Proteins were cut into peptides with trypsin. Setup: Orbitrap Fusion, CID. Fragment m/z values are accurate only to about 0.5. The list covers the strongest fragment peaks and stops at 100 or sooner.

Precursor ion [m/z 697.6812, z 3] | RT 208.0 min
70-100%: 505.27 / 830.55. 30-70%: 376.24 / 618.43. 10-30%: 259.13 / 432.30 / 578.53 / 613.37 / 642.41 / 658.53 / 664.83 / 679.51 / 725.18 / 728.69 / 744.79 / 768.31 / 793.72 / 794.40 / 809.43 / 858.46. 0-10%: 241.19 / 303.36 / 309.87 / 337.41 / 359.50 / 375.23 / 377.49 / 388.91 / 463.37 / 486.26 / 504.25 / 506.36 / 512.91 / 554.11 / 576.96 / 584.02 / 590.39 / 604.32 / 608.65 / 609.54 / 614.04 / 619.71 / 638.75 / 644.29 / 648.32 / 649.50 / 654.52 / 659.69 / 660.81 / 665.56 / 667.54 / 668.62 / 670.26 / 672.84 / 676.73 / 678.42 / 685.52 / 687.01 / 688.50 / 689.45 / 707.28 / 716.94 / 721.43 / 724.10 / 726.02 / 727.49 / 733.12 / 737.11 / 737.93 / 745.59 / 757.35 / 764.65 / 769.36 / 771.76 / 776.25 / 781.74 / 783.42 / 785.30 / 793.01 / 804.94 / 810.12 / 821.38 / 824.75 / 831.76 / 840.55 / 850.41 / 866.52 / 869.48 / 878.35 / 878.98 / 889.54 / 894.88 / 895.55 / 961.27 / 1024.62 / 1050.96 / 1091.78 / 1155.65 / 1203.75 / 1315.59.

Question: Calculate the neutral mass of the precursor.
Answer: 2090.022 Da; that is (m/z − 1.00728) times 3.

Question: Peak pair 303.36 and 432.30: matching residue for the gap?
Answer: It works out to 128.94, which fits glutamate (E) (residue mass 129.04).

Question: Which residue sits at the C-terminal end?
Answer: K (lysine).

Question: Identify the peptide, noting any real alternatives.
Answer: (ac)-MEEPLGS(ph)PPAALSALEK(tmt)
Est. probability: 0.99
Competing matches: -

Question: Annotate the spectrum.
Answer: 303.36 -> b2; 376.24 -> y1; 432.30 -> b3; 505.27 -> y2; 506.36 -> y2 13C; 613.37 -> y10++; 618.43 -> y3; 642.41 -> b5; 658.53 -> b12++; 689.45 -> y4; 728.69 -> b14-H2O++; 744.79 -> b15-H3PO4++; 768.31 -> b7-H3PO4; 769.36 -> b7-H3PO4 13C; 793.72 -> b15++; 809.43 -> b16-H3PO4++; 830.55 -> y14++; 858.46 -> b16++; 889.54 -> y6; 1315.59 -> b12

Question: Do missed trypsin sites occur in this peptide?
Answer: Missed sites: 0.

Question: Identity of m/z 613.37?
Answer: The ion at m/z 613.37 is y10++, corresponding to the last 10 residues (PPAALSALEK), charge 2+.